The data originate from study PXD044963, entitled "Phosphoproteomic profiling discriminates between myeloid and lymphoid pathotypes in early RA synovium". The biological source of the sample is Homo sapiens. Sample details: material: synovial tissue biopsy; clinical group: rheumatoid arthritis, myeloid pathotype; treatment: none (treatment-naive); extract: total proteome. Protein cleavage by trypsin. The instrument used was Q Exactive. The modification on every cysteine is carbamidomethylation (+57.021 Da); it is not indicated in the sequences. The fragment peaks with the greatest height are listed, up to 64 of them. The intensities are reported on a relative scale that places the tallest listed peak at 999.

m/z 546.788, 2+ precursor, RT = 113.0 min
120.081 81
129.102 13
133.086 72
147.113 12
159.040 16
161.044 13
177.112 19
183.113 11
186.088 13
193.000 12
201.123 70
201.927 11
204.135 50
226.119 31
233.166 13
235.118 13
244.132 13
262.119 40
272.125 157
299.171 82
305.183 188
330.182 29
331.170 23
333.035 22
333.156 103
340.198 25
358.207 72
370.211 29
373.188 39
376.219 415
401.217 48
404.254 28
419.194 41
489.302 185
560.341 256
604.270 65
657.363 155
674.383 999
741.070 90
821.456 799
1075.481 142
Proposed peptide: (carb)-DLFNAIATGK
Posterior probability: 0.90
Runners-up: nothing close
Modifications: carbamylation on the N-terminus
Matched intensity: 84%
Backbone bonds with an ion: 9 of 9
Source protein: Catalase (CAT, P04040)
Protein positions: 264-273
Neutral mass: 1091.561 Da
Assignments:
120.081 81 F immonium
129.102 13 y1-18
133.086 72 n/a
147.113 12 y1
159.040 16 b1
161.044 13 n/a
177.112 19 n/a
183.113 11 n/a
186.088 13 internal-NA
193.000 12 n/a
201.123 70 n/a
201.927 11 n/a
204.135 50 y2
226.119 31 n/a
233.166 13 n/a
235.118 13 n/a
244.132 13 a2
262.119 40 internal-FN
272.125 157 b2
299.171 82 internal-NAI
305.183 188 y3
330.182 29 n/a
331.170 23 n/a
333.035 22 n/a
333.156 103 internal-FNA
340.198 25 n/a
358.207 72 y4-18
370.211 29 internal-NAIA
373.188 39 n/a
376.219 415 y4
401.217 48 n/a
404.254 28 n/a
419.194 41 b3
489.302 185 y5
560.341 256 y6
604.270 65 b5
657.363 155 y7-17
674.383 999 y7
741.070 90 n/a
821.456 799 y8
1075.481 142 n/a